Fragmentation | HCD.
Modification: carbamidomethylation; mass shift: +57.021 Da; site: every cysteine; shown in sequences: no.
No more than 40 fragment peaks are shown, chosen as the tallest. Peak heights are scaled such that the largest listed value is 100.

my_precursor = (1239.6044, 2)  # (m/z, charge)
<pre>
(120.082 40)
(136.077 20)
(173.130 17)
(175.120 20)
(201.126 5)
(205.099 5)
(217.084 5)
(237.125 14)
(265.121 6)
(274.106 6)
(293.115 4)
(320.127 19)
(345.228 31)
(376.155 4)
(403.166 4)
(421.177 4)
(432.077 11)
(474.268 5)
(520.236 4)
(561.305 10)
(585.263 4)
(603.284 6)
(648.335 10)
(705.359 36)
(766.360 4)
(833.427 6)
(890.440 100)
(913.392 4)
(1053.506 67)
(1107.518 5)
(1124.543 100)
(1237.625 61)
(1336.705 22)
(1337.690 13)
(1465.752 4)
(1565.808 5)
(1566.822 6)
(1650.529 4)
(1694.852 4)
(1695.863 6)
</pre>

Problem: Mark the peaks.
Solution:
120.082,immonium F
136.077,immonium Y
173.130,a2
175.120,y1
201.126,b2
205.099,int. FG
217.084,int. DT
237.125,int. TY-CO
265.121,int. TY
274.106,int. GDT
293.115,int. YE
320.127,int. FGD
345.228,y3
421.177,int. FGDT
474.268,y4
561.305,y5
603.284,b6-H2O
648.335,y6
705.359,y7
833.427,y8
890.440,y9
1053.506,y10
1107.518,y11-NH3
1124.543,y11
1237.625,y12
1336.705,y13
1565.808,y15
1566.822,y15 iso1
1694.852,y16
1695.863,y16 iso1

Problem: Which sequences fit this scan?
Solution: SLFGDTYETQVIAYGQGSSEGLR - high